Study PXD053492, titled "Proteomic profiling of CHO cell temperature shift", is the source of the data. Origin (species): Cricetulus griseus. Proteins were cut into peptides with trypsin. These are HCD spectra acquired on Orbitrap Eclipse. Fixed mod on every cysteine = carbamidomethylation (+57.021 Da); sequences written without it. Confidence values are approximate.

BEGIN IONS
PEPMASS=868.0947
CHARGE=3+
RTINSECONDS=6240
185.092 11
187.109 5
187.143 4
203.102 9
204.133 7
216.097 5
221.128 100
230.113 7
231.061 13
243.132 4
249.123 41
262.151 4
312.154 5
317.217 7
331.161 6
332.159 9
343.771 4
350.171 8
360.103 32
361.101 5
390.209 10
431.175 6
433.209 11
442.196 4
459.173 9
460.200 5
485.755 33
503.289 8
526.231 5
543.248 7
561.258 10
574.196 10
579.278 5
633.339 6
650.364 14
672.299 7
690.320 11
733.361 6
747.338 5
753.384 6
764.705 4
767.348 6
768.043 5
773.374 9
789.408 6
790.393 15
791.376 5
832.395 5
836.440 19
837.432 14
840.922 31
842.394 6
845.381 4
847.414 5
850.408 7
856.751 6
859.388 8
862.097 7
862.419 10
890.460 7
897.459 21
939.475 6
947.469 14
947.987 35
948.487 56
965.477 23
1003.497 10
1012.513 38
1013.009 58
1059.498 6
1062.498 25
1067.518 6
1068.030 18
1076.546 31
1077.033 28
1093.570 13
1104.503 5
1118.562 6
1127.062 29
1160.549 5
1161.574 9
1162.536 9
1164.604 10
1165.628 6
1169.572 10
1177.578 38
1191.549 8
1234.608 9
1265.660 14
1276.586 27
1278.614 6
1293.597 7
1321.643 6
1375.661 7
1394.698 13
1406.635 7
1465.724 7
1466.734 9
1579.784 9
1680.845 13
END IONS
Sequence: TFTTQETITNAETAKEWFLGASR
Estimated probability: 99%
Calculated monoisotopic mass: 2601.2711 Da | Precursor mass error: -3.4 ppm | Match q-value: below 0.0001 | From protein: Glucose-6-phosphate isomerase (GPI, P50309) | Location: 212-234 | Neutral mass: 2601.262 Da | Residues the ladder does not order: T1-F2, G20-A21, S22-R23
Marked peaks: 262.151 -> y2, 390.209 -> y4, 503.289 -> y5, 650.364 -> y6, 836.440 -> y7, 965.477 -> y8, 1093.570 -> y9, 1164.604 -> y10, 1265.660 -> y11, 633.339 -> y11++, 1394.698 -> y12, 1465.724 -> y13, 733.361 -> y13++, 1579.784 -> y14, 790.393 -> y14++, 1680.845 -> y15, 840.922 -> y15++, 897.459 -> y16++, 947.987 -> y17++, 1012.513 -> y18++, 1076.546 -> y19++, 1127.062 -> y20++, 1177.578 -> y21++, 249.123 -> b2, 350.171 -> b3, 579.278 -> b5, 947.469 -> y8-H2O, 832.395 -> y15-NH3++, 939.475 -> y17-NH3++, 1003.497 -> y18-H2O++, 1067.518 -> y19-H2O++, 1068.030 -> y19-NH3++, 1118.562 -> y20-NH3++, 332.159 -> b3-H2O, 433.209 -> b4-H2O, 561.258 -> b5-H2O, 690.320 -> b6-H2O, 1191.549 -> b11-NH3, 1162.536 -> b21-NH3++, 221.128 -> a2, 862.097 -> p-H2O+++, 862.419 -> p-NH3+++, 185.092 -> TT-H2O internal, 203.102 -> TT internal, 216.097 -> TN internal, 230.113 -> TQ internal, 331.161 -> TTQ internal, 460.200 -> TTQE internal, 948.487 -> y17++ isotope, 1013.009 -> y18++ isotope, 1466.734 -> y13 isotope